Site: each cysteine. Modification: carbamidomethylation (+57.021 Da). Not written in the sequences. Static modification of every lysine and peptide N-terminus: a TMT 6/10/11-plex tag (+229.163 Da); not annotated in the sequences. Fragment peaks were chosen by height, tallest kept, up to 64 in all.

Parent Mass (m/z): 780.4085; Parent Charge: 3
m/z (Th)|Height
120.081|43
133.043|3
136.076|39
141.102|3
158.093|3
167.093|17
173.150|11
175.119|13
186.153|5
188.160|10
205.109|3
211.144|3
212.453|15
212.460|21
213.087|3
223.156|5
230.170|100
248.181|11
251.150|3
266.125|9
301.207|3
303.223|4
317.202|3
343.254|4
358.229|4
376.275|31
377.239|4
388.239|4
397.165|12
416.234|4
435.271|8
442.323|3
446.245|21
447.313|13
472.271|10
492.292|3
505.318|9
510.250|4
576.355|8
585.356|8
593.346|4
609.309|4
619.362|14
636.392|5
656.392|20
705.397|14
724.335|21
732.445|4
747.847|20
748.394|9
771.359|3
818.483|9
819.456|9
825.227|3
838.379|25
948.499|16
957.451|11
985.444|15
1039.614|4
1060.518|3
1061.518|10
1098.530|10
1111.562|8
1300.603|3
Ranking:
* QNIAYEYLCHLEEAK, 0.99
Modifications: only the fixed ones; Monoisotopic mass: 2338.2033 Da; Precursor error: +0.2 ppm; Share of listed intensity explained: 40%; Bond coverage: 12 of 14; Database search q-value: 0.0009; Observed mass: 2338.204 Da
Peak annotations:
230.170  cleaved tag
136.076  imm. Y
376.275  y1
656.392  b4
948.499  b6
705.397  y4
447.313  y2
472.271  b2
819.456  b5
818.483  y5
585.356  b3
576.355  y3
1111.562  b7
358.229  b1
133.043  imm. C(cam)

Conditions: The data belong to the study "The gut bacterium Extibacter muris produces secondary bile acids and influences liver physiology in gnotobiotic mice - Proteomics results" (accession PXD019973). Taxon: Mus musculus. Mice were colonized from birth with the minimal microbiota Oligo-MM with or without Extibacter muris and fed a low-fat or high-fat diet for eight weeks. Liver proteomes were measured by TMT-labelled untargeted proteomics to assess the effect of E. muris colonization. Recorded for this sample: material: liver. The proteins were cleaved with trypsin. For these measurements the instrument was Q Exactive HF.